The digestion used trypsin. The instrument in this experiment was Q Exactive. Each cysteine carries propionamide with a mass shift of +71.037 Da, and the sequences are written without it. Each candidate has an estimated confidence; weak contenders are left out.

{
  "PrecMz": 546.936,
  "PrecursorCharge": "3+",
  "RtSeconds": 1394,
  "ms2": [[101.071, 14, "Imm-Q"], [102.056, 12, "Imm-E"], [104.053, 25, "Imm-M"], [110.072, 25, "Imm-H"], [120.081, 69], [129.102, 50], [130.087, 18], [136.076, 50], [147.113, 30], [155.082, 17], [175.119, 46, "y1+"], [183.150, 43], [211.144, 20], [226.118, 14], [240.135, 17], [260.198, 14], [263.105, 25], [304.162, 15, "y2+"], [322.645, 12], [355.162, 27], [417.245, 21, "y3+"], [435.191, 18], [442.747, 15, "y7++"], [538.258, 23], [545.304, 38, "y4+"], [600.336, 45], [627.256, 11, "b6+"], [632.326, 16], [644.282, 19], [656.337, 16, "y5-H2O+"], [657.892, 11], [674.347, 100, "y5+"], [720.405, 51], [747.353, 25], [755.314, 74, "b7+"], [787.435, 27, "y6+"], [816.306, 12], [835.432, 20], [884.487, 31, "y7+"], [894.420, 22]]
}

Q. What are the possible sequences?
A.
#1 MAEHTGQPLEQIER	99%

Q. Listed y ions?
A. y1, y2, y3, y4, y5, y6 and y7.